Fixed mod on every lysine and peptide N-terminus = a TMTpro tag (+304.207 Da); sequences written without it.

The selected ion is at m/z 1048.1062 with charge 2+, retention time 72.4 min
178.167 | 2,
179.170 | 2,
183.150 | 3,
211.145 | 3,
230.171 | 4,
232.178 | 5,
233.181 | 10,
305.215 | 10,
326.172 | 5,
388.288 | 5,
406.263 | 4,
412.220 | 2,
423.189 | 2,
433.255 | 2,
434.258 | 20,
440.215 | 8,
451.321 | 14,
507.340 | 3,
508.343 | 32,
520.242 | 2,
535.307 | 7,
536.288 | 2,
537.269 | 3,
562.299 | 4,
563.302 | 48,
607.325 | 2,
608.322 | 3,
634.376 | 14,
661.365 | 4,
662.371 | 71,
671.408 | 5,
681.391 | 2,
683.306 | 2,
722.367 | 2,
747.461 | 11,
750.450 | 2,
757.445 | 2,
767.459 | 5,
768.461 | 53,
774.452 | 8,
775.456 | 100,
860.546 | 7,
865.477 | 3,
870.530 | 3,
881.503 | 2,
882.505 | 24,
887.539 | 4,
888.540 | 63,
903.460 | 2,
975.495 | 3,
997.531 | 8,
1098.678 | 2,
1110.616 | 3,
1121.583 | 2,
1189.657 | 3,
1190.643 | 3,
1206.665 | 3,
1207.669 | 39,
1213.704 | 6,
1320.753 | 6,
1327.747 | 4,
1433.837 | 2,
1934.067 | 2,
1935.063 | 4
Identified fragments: y1 +K = 451.321, y2 +G = 508.343, y3 +Y = 671.408, y4 +P = 768.461, y5 +N = 882.505, y6 +D = 997.531, y7 +L = 1110.616, y8 +P = 1207.669, y9 +L = 1320.753, y10 +L = 1433.837, b1 +E = 434.258, b2 +E = 563.302, b3 +V = 662.371, b4 +L = 775.456, b5 +L = 888.540, b7 +PL = 1098.678, b8 +D = 1213.704, b9 +N = 1327.747, y4-H2O = 750.450, y5-NH3 = 865.477, y8-H2O = 1189.657, y8-NH3 = 1190.643, b4-H2O = 757.445, b5-H2O = 870.530, a1 = 406.263, a2 = 535.307, a3 = 634.376, a4 = 747.461, a5 = 860.546, int. LP-CO = 183.150, int. LP = 211.145, int. PLD = 326.172, int. PLDN = 440.215, int. PLDNP = 537.269, intact tag = 305.215
Assignment: EEVLLPLDNPYGK
Assignment confidence: almost certain
Modified residues: only the fixed ones
Formula: C84[13C]14H157N17[15N]4O28
Cleavages seen: 12 of 12
Protein: Uricase (Uox, P25688)
Residues: 278-290
Protein's organism: Mus musculus
Residues whose order the peaks leave open: none

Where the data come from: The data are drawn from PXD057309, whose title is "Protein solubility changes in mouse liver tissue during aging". Sampled organism(s): Mus musculus. The study examines how protein solubility changes in mouse liver with age, profiling soluble and insoluble (insolubilome) protein fractions. Liver tissue fractions from mice of different ages were TMT 18-plex labelled, pooled and fractionated, so each run holds all conditions. Experimental condition: run type: fraction series; material: liver; fraction: 40. Digestion was done with trypsin. For these measurements the instrument was Orbitrap Exploris 480 and fragmentation was done by HCD.